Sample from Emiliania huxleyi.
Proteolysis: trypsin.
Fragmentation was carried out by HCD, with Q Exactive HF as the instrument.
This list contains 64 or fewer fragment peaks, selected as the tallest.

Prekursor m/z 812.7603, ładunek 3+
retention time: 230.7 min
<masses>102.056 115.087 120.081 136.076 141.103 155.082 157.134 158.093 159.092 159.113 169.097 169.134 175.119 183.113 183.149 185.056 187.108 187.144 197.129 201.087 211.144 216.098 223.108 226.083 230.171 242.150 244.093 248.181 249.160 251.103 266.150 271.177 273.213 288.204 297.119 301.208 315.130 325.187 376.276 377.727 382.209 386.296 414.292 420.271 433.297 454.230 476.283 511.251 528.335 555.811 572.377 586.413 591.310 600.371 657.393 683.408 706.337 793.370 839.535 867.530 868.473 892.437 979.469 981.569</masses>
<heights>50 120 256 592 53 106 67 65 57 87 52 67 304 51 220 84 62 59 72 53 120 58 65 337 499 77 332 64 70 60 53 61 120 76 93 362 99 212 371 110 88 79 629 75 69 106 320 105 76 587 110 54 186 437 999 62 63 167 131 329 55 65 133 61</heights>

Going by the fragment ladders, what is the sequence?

The precursor ion at m/z 812.7603 carries charge 3+, so its neutral mass is 2435.259 Da.

Stepping through the y ions from the C-terminus, beginning from water plus a proton (19.018):
y1 175.119: +156.101 = R
y2 288.204: +113.085 = L/I
y4 476.283: +188.079 = possibly G + M, or S + T (order not shown)
y5 591.310: +115.027 = D
y6 706.337: +115.027 = D
y7 793.370: +87.033 = S
y8 892.437: +99.067 = V
y9 979.469: +87.032 = S
From the last y ion to the intact peptide (MH+): 1456.80 = a gap that this step does not resolve

Here is the b series, read from the N-terminus and starting from a proton (1.007):
b1 301.208: +300.201 = A with the terminal +229.16
b2 414.292: +113.084 = L/I
b3 600.371: +186.079 = W
b4 657.393: +57.022 = G
b6 867.530: +210.137 = possibly L/I + P (order not shown)
b7 981.569: +114.039 = N

Given the precursor mass, the b ion at 981.569 and the y ion at 979.469 break bonds that are 476.24 apart: a gap that this step does not resolve

Combined: (tmt)-ALWG(210.137 Da)N(476.24 Da)SVSDD(188.079 Da)LR. These steps give only the mass of each gap. Each L may be isoleucine.

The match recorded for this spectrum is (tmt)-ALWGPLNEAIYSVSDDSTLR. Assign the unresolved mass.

PL weighs 210.137, for the gap of 210.137.
EAIY weighs 476.227, for the gap of 476.24.
ST weighs 188.080, for the gap of 188.079.
The whole peptide comes to 2435.254 Da, against 2435.259 measured.

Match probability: 0.99
Peak assignments: 102.056 immonium E, 136.076 immonium Y, 155.082 internal GP, 158.093 y1-17, 159.092 immonium W, 159.113 internal SV-28, 169.097 internal SV-18, 175.119 y1, 183.149 internal PL-28, 187.108 internal SV, 201.087 internal EA, 211.144 internal PL, 216.098 internal NE-28, 223.108 internal YS-28, 226.083 internal NE-18, 230.171 whole tag, 244.093 internal NE, 251.103 internal YS, 271.177 y2-17, 273.213 a1, 288.204 y2, 297.119 internal NEA-18, 301.208 b1, 315.130 internal NEA, 325.187 internal PLN, 382.209 internal GPLN, 386.296 a2, 414.292 b2, 454.230 internal PLNE, 476.283 y4, 572.377 a3, 591.310 y5, 600.371 b3, 657.393 b4, 706.337 y6, 793.370 y7, 839.535 a6, 867.530 b6, 892.437 y8, 979.469 y9, 981.569 b7